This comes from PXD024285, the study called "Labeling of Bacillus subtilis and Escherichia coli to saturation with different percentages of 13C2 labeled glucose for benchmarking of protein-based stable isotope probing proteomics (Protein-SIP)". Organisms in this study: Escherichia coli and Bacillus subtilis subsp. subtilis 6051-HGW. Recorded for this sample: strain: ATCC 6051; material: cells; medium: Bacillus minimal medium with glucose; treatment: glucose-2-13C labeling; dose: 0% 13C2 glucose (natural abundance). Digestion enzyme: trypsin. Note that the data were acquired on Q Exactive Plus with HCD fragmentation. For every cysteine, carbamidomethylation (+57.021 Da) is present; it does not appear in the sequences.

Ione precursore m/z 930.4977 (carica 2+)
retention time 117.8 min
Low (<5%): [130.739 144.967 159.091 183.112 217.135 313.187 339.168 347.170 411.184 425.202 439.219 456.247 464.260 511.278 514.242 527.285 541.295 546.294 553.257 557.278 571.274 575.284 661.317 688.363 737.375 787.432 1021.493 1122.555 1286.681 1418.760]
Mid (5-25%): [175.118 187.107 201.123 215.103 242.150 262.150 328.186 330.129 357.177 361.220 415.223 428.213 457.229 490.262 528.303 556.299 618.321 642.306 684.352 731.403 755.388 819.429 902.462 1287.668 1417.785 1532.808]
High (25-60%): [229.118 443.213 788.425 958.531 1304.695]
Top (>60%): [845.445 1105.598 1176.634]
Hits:
1) IDVDLQAFLGGLQEVSR	almost certain
PTMs: none | Molecular formula: C82H134N22O27 | Theoretical neutral mass: 1858.9789 Da | Mass error: +1.1 ppm | Bonds covered: 15 of 16 | Organism: Bacillus subtilis | Stretches of unproven order: I1-D2
Peak annotations:
175.118 y1
187.107 int VS
201.123 a2
215.103 int DV
229.118 b2
242.150 int LQ
262.150 y2
313.187 int LQA
328.186 b3
330.129 int DVD
347.170 int QAF
357.177 int DLQ
361.220 y3
425.202 b4-H2O
428.213 int DLQA
443.213 b4
456.247 int VDLQ
490.262 y4
528.303 a5
556.299 b5
618.321 y5
684.352 b6
731.403 y6
737.375 b7-H2O
755.388 b7
788.425 y7
845.445 y8
902.462 b8
958.531 y9
1105.598 y10
1176.634 y11
1286.681 y12-H2O
1287.668 y12-NH3
1304.695 y12
1417.785 y13
1532.808 y14